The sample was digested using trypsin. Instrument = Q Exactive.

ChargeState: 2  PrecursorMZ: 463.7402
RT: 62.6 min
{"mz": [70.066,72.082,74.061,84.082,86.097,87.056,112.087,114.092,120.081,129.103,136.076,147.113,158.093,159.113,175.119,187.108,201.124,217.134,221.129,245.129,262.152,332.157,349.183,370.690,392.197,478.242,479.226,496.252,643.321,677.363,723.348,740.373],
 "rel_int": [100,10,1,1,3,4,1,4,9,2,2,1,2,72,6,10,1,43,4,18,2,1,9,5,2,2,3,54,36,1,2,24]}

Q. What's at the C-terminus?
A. Arginine, i.e. R.

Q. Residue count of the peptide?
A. Its length is 8 residues.

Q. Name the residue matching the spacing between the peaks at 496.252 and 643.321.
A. Difference 147.069, in line with phenylalanine (F) (residue mass 147.068).

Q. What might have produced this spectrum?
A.
  SVPFFSSR: confident, 99%

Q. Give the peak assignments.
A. 70.066 -> imm P, 72.082 -> imm V, 112.087 -> imm R-NH3, 120.081 -> imm F, 158.093 -> y1-NH3+, 159.113 -> a2+, 175.119 -> y1+, 187.108 -> b2+, 217.134 -> internal PF-CO, 245.129 -> internal PF, 262.152 -> y2+, 332.157 -> y3-NH3+, 349.183 -> y3+, 370.690 -> y6++, 392.197 -> internal PFF, 478.242 -> y4-H2O+, 479.226 -> y4-NH3+, 496.252 -> y4+, 643.321 -> y5+, 723.348 -> y6-NH3+, 740.373 -> y6+

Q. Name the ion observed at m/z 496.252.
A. That's y4+ at m/z 496.252, in other words the last 4 residues (FSSR), charge 1+.

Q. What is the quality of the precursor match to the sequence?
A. The deviation from the calculated m/z of 463.7402 is +0.1 ppm.

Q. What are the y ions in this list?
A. y1, y2, y3, y4, y5 and y6.

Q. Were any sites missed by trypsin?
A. Zero.